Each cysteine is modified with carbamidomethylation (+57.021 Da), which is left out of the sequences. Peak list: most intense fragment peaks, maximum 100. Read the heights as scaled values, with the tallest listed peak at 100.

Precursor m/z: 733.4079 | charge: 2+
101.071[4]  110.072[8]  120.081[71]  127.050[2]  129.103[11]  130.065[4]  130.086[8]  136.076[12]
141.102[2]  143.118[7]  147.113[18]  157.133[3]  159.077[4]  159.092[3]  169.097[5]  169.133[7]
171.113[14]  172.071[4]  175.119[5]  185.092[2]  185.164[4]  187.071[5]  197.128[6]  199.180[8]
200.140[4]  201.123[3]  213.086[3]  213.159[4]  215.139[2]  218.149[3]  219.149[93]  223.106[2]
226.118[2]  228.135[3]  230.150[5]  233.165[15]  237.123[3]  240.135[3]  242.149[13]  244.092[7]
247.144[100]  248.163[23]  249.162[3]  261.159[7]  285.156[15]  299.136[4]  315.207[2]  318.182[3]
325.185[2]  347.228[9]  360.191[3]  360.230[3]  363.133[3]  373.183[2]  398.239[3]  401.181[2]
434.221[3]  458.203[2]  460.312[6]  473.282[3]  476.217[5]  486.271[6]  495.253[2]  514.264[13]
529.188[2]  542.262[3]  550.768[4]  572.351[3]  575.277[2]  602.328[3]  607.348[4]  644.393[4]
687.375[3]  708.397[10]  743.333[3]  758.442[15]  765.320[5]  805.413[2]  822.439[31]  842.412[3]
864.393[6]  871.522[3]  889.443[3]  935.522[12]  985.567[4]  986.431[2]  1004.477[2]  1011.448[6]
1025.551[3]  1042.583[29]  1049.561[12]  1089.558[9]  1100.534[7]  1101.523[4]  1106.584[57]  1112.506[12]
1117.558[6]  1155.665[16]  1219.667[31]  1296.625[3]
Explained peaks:
  147.113 y1
  248.163 y2
  347.228 y3
  460.312 y4
  607.348 y5
  708.397 y6
  822.439 y7
  935.522 y8
  1049.561 y9
  1106.584 y10
  1219.667 y11
  247.144 b2
  360.230 b3
  129.103 y1-H2O
  130.086 y1-NH3
  230.150 y2-H2O
  644.393 y6-CH4SO
  758.442 y7-CH4SO
  805.413 y7-NH3
  871.522 y8-CH4SO
  985.567 y9-CH4SO
  1042.583 y10-CH4SO
  1089.558 y10-NH3
  1155.665 y11-CH4SO
  514.264 b5-NH3
  219.149 a2
  143.118 internal-IG-CO
  171.113 internal-IG
  172.071 internal-GN
  185.164 internal-LV-CO
  200.140 internal-NL-CO
  201.123 internal-VT
  213.159 internal-LV
  228.135 internal-NL
  233.165 internal-FI-CO
  261.159 internal-FI
  285.156 internal-IGN
  318.182 internal-FIG
  363.133 internal-NTM[Oxidation]
  398.239 internal-IGNL
  476.217 internal-LNTM[Oxidation]
  120.081 Imm-F
Call: VFIGNLNTM[Oxidation]LVTK (confidence 99%)
PTMs: oxidation on M9; Elemental formula: C66H112N16O19S; Calculated monoisotopic mass: 1464.8010 Da; Mass error: +0.1 ppm; Bonds covered: 11 of 12; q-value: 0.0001; Neutral mass: 1464.801 Da; Order not shown by the fragments: V1-F2

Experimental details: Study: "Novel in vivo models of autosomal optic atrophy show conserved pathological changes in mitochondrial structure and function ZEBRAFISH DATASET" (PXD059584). The biological material was derived from Danio rerio. Conditions of this sample: material: larval heads. The protease used was trypsin. The instrument in this experiment was Q Exactive. Peaks come from MaxQuant's processed lists, in which most multiply charged fragments are given as 1+.